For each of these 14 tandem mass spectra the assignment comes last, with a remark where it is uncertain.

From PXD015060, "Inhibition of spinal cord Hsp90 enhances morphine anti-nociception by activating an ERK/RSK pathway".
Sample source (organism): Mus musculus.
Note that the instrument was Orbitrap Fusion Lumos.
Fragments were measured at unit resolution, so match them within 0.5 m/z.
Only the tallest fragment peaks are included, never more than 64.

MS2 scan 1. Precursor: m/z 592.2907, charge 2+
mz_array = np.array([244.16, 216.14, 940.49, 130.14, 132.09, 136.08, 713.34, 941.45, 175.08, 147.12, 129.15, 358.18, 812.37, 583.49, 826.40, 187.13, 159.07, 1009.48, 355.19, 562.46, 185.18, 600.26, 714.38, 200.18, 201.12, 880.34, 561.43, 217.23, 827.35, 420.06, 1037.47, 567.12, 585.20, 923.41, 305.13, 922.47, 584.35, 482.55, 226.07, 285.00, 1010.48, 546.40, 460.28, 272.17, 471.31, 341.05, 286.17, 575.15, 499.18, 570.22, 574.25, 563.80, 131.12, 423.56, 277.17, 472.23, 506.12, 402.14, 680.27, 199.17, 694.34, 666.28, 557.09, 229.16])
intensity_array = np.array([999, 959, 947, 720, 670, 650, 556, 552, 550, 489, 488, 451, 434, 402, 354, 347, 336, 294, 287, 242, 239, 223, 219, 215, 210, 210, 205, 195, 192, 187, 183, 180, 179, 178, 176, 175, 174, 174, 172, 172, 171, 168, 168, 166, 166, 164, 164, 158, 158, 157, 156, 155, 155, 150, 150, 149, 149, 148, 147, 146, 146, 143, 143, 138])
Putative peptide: ESSS(+79.97)SRIIPK
Confidence in the match: 80%
Not ruled out: ESS(+79.97)SSRIIPK (prob. 10%); ESSSS(+79.97)RIIPK (prob. 5%)
The fragments leave the site open.
Peak annotations (best match):
129.15 → y1-H2O
147.12 → y1
199.17 → b2-H2O
226.07 → y2-H2O
244.16 → y2
460.28 → b5-H3PO4
471.31 → b4
583.49 → precursor-H2O++
713.34 → y6
880.34 → y7
922.47 → b8-H2O
923.41 → b8-NH3
940.49 → b8
941.45 → b8 13C
1037.47 → b9

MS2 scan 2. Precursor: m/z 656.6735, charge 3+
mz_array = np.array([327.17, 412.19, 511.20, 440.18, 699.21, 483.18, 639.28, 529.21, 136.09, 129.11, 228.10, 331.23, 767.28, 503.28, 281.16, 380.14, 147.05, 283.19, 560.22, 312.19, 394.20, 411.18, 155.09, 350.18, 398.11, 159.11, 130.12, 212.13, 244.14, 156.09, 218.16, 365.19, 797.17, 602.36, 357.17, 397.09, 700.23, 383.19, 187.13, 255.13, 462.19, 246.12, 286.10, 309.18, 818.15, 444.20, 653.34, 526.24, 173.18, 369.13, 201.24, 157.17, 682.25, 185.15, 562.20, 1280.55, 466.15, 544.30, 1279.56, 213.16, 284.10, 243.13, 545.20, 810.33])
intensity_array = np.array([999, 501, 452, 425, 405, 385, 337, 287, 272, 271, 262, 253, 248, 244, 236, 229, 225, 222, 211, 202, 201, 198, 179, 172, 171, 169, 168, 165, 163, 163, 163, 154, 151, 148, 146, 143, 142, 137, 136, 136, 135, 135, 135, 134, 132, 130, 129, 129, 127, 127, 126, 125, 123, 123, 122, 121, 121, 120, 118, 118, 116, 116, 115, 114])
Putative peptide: (+42.01)-RKPSSTTSGLIQVAS(+79.97)NAK with an M+1 precursor
Confidence in the match: 90%
Peak annotations:
129.11 → y1-H2O
147.05 → y1
218.16 → y2
309.18 → b2-H2O
327.17 → b2
350.18 → b6++ or y7-H3PO4++
444.20 → b8++
483.18 → a4
511.20 → b4
529.21 → b10++
682.25 → b6-NH3
699.21 → b6 or b13++
797.17 → y7

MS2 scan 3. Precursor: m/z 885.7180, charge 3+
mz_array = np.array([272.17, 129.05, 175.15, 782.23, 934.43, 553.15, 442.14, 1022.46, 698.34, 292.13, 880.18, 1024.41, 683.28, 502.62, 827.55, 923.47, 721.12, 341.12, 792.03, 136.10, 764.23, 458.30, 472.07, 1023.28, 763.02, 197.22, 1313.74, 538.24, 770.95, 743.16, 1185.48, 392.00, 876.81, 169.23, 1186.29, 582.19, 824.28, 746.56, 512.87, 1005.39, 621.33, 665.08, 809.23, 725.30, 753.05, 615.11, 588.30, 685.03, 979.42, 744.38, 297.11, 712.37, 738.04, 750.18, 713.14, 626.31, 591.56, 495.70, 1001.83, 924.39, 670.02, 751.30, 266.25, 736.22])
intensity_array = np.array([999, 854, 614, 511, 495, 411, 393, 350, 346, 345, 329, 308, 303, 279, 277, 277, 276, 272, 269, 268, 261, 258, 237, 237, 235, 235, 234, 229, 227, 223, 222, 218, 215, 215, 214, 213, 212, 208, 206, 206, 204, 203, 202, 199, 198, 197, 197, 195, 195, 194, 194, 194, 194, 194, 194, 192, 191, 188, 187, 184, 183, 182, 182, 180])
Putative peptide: no reliable match

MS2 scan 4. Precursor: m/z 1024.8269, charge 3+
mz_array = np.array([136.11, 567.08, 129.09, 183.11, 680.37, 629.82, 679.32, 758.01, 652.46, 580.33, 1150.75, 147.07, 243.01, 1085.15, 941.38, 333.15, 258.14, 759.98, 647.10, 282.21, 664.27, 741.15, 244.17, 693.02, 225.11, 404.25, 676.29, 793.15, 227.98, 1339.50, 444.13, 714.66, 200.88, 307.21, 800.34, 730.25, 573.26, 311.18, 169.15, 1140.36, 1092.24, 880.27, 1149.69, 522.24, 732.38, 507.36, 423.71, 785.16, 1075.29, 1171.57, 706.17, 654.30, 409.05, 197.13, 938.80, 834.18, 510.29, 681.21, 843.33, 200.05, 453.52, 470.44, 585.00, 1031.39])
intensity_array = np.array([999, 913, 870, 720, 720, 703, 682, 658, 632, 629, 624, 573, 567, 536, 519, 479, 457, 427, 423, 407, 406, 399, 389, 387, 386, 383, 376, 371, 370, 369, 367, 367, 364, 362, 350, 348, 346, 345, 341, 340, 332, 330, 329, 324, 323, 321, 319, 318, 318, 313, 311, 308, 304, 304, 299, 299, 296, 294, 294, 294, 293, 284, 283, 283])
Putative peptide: unknown

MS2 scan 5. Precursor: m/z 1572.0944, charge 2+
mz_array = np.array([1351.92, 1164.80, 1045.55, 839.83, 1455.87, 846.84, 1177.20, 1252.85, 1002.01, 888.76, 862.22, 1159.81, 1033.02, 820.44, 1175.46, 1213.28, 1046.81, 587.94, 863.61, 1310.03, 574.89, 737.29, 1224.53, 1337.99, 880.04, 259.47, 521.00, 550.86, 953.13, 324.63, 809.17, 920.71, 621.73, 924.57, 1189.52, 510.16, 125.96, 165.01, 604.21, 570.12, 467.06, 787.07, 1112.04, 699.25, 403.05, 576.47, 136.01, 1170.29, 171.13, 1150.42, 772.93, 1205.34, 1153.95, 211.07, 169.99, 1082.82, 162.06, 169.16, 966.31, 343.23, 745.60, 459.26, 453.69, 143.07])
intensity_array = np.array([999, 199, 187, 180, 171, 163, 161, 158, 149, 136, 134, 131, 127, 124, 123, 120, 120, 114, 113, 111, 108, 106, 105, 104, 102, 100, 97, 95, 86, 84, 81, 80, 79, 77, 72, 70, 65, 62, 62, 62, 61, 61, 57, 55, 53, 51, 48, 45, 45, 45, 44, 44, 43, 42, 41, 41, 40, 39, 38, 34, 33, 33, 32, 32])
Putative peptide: no peptide assigned

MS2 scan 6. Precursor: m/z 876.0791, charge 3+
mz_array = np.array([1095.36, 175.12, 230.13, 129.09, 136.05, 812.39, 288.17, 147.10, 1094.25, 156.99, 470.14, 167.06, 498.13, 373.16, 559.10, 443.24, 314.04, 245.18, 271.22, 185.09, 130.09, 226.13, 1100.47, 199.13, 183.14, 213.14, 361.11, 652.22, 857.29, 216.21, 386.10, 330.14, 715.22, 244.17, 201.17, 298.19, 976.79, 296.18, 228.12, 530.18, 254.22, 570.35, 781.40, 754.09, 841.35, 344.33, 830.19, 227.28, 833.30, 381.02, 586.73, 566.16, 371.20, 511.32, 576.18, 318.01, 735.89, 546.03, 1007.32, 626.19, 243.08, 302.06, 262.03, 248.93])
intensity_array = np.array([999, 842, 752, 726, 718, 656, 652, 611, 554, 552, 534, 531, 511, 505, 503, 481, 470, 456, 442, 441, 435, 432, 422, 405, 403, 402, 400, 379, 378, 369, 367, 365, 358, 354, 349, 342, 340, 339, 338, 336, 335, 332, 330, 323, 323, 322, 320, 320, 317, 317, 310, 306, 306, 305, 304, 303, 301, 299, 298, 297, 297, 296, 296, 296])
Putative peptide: none found

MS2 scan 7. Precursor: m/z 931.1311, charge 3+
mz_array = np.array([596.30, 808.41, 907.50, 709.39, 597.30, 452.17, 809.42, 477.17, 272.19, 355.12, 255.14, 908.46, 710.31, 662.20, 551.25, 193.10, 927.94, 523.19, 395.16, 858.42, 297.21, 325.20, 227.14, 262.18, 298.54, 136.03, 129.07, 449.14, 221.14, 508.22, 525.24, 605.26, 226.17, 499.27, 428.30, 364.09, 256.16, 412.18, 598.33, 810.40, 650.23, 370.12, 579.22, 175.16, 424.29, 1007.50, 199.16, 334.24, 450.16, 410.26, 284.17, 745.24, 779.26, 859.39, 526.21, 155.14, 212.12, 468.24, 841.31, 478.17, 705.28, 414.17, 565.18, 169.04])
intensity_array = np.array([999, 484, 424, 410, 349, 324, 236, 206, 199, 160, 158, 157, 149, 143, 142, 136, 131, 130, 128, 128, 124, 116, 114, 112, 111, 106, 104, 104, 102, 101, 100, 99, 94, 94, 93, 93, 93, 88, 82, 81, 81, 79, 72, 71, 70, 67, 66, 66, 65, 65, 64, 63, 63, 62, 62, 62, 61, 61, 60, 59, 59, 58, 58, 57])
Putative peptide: no peptide assigned

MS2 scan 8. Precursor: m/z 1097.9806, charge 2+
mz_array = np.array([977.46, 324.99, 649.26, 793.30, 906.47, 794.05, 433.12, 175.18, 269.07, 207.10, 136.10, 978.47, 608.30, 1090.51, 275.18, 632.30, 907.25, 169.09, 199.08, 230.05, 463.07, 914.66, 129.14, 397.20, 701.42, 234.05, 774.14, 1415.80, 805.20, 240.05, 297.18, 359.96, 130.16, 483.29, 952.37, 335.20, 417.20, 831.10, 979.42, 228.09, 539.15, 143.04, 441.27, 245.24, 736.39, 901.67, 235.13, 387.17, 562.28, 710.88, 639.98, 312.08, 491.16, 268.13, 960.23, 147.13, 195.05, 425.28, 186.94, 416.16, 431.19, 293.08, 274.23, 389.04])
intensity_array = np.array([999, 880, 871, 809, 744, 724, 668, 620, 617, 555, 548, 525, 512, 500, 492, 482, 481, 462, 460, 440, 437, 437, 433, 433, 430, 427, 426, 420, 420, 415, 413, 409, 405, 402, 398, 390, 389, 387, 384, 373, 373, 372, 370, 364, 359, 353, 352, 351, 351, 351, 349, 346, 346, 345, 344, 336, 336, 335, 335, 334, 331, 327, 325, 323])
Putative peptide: SFCS(+79.97)M(+15.99)AGPN(+0.98)LIAIGSSESAQK
Confidence in the match: 60%
Not ruled out: SFCS(+79.97)M(+15.99)AGPNLIAIGSSESAQK with an M+1 precursor (prob. 25%)
The extra dalton could be deamidation or an isotope peak.
Peak annotations (best match):
147.13 → y1
207.10 → a2
275.18 → y2
433.12 → y4
562.28 → y5
649.26 → y6
736.39 → y7
793.30 → y8
906.47 → y9
977.46 → y10
978.47 → y10 13C
1090.51 → y11
1415.80 → y14

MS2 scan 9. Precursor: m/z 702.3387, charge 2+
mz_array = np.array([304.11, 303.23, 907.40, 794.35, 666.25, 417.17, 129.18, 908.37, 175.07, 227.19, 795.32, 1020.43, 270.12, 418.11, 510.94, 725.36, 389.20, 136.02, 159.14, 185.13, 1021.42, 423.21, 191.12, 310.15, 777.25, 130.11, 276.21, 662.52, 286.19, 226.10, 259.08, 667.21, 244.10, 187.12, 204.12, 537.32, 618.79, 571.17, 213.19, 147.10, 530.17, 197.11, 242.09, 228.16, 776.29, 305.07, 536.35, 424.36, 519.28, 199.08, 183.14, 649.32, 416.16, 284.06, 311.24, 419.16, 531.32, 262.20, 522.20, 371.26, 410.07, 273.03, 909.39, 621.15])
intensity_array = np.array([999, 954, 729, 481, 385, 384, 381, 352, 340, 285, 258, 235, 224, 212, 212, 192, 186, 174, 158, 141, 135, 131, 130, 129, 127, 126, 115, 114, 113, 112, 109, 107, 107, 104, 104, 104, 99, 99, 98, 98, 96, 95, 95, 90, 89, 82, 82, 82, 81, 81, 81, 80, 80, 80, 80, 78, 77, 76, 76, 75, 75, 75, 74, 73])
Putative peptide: S(+79.97)CLLLQFTDKR
Confidence in the match: 90%
Peak annotations:
175.07 → y1
303.23 → y2
418.11 → y3
419.16 → y3 13C
510.94 → y8++
519.28 → y4
618.79 → y10++
666.25 → y5
667.21 → y5 13C
776.29 → y6-H2O
794.35 → y6
795.32 → y6 13C
907.40 → y7
908.37 → y7 13C
1020.43 → y8
1021.42 → y8 13C

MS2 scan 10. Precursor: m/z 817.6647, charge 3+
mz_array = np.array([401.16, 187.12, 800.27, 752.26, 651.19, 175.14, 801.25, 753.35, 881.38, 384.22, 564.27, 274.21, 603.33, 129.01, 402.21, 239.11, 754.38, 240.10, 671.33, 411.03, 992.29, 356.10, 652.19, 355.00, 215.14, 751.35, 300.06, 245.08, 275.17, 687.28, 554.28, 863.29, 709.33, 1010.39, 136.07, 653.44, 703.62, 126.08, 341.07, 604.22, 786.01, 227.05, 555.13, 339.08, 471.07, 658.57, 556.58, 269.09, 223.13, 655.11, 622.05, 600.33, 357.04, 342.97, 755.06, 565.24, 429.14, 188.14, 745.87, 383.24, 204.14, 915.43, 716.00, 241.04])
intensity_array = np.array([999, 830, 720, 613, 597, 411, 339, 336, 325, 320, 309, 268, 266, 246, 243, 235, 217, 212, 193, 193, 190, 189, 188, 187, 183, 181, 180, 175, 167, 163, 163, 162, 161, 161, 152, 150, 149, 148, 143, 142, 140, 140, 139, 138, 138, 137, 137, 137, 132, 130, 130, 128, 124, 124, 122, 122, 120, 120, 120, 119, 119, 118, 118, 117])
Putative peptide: TLQKEADEEDS(+79.97)DEETSYPER
Confidence in the match: 99%
Peak annotations:
136.07 → immonium Y
175.14 → y1
187.12 → a2
215.14 → b2
401.16 → y3
402.21 → y3 13C
564.27 → y4
565.24 → y4 13C
600.33 → b5
651.19 → y5
652.19 → y5 13C
671.33 → b6
752.26 → y6
753.35 → y6 13C
786.01 → b13++
881.38 → y7
915.43 → b8
1010.39 → y8

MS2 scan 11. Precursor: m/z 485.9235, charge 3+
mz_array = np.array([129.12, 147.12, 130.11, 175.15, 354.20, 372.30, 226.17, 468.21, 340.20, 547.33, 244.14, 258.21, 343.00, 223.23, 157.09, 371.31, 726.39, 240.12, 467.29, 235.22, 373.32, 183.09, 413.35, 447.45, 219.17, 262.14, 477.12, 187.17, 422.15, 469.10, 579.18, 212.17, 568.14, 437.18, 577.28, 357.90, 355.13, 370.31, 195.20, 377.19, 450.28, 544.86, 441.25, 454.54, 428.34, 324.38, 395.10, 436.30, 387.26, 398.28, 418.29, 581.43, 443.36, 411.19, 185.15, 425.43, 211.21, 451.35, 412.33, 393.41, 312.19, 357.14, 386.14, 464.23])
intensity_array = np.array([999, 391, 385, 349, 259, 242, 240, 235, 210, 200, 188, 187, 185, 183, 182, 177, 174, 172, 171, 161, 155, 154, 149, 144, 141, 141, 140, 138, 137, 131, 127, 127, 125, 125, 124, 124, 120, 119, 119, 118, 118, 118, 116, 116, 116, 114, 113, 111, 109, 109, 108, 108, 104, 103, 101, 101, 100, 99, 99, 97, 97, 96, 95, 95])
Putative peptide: GVSKLSAT(+79.97)FPQLK
Confidence in the match: 65%
Not ruled out: GVSKLS(+79.97)ATFPQLK (prob. 30%); GVS(+79.97)KLSATFPQLK (prob. 5%)
The fragments leave the site open.
Peak annotations (best match):
129.12 → a2 or y1-H2O
147.12 → y1
157.09 → b2
226.17 → b3-H2O
244.14 → b3
354.20 → b4-H2O
372.30 → b4

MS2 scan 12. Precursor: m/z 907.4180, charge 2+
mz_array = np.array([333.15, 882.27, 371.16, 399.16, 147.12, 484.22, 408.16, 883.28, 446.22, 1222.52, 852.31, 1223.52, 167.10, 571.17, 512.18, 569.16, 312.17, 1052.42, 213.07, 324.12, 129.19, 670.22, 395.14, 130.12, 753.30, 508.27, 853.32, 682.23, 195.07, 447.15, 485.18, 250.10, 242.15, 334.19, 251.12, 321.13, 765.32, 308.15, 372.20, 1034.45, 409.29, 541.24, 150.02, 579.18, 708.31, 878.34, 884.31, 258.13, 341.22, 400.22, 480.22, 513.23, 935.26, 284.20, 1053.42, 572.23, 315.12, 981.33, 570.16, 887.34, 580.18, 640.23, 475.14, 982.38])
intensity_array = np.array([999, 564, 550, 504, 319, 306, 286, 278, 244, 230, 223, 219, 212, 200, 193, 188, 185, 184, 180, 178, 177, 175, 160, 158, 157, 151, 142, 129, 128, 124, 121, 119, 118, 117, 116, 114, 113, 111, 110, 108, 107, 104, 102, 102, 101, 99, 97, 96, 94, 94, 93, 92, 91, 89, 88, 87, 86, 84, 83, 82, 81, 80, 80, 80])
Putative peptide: GFGHIGIAVPDVYS(+79.97)ACK
Confidence in the match: 80%
Not ruled out: GFGHIGIAVPDVY(+79.97)SACK (prob. 15%)
The fragments leave the site open.
Peak annotations (best match):
147.12 → y1
250.10 → y2
321.13 → y3
371.16 → a4
399.16 → b4
400.22 → b4 13C
475.14 → b10++
484.22 → a5
512.18 → b5
541.24 → a6
569.16 → b6
570.16 → b6 13C
682.23 → b7
708.31 → y13++
753.30 → b8
852.31 → b9
853.32 → b9 13C
1034.45 → y10-H3PO4

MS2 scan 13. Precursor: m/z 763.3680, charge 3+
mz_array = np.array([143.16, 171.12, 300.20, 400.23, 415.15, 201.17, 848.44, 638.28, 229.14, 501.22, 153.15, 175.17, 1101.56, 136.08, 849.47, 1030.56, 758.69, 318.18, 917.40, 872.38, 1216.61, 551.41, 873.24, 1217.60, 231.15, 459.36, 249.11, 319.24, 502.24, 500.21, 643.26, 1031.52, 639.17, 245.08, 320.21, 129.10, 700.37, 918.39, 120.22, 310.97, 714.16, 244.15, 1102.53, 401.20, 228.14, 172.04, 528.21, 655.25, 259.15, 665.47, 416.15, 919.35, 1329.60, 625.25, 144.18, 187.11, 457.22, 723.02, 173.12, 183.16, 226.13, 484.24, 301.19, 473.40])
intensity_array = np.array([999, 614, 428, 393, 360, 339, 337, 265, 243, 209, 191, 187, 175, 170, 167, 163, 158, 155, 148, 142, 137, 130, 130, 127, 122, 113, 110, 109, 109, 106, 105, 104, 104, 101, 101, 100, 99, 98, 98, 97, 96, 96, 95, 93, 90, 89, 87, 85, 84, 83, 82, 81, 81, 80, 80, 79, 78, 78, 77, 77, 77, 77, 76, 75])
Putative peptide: GIEFPMADLDALS(+79.97)PIHTPQR
Confidence in the match: 99%
Peak annotations:
120.22 → immonium F
143.16 → a2
153.15 → b2-H2O
171.12 → b2
175.17 → y1
300.20 → b3
400.23 → y3
401.20 → y3 13C
459.36 → y8-H3PO4++
484.24 → y4-NH3
501.22 → y4
551.41 → y10-H3PO4++
638.28 → y5
639.17 → y5 13C
665.47 → y12-H3PO4++
723.02 → y13-H3PO4++
758.69 → y14-H3PO4++
848.44 → y7
849.47 → y7 13C
917.40 → y8-H3PO4
918.39 → y8-H3PO4 13C
1030.56 → y9-H3PO4
1031.52 → y9-H3PO4 13C
1216.61 → y11-H3PO4
1217.60 → y11-H3PO4 13C

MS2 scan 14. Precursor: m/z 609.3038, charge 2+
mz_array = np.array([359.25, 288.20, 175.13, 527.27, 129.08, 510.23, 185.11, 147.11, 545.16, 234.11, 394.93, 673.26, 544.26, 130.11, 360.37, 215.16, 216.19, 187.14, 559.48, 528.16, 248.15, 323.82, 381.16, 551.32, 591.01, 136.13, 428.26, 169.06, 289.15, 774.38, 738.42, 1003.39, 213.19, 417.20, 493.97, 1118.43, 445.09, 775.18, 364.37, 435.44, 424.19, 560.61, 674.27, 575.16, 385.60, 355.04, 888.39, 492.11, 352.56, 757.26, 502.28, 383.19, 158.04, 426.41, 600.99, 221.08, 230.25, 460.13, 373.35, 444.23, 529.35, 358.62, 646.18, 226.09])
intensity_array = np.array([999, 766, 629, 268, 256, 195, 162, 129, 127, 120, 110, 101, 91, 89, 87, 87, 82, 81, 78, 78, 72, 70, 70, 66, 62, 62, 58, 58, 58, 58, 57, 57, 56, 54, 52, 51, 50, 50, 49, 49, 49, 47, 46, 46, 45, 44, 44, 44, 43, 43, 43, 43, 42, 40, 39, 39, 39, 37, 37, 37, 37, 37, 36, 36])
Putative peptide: EY(+79.97)ATKTRIR
Confidence in the match: 75%
Not ruled out: EYAT(+79.97)KTRIR (prob. 10%); EYATKT(+79.97)RIR (prob. 10%)
The fragments leave the site open.
Peak annotations (best match):
158.04 → y1-NH3
175.13 → y1
288.20 → y2
355.04 → b2-H2O
527.27 → y4-H2O or b4-H2O
545.16 → b4
673.26 → b5
674.27 → b5 13C
757.26 → b6-NH3
774.38 → b6